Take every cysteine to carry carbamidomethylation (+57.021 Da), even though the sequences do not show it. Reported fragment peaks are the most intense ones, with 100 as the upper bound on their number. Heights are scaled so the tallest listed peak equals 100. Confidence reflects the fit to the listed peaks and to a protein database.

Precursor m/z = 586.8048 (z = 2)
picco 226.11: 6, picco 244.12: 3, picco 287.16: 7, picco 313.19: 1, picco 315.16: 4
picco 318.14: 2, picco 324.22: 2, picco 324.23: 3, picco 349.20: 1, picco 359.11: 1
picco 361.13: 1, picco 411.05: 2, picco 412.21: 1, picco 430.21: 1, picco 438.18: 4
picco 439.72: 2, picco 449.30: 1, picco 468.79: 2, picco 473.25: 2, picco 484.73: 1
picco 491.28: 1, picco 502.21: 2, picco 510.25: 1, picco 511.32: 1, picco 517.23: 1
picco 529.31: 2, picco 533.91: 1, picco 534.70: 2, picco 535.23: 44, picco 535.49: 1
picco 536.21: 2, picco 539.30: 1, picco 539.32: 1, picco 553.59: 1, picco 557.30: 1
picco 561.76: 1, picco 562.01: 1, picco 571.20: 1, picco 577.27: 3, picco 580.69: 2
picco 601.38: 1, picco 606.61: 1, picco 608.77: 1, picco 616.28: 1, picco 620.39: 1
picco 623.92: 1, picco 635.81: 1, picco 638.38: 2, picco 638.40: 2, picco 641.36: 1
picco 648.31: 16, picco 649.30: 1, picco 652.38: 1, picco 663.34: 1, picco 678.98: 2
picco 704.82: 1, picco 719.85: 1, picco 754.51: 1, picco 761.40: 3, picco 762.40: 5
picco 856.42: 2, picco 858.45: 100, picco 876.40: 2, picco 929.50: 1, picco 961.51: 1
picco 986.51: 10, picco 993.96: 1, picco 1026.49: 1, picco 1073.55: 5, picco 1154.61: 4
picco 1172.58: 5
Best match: VSGAPLLPCMK (99%)
Modifications: only the fixed ones
Elemental formula: C51H89N13O14S2
Calculated mass: 1171.6093 Da
Error: -12.2 ppm
Intensity explained: 66%
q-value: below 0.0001
Peak assignments: b3 = 244.12 | b4 = 315.16 | int(PLL) = 324.23 | y3 = 438.18 | int(LPCM) = 502.21 | y4 = 535.23 | b7 = 638.38 | y5 = 648.31 | y6 = 761.40 | y7 = 858.45 | y8 = 929.50 | y9 = 986.51 | b10 = 1026.49 | y10 = 1073.55

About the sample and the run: Proteins were cut into peptides with trypsin.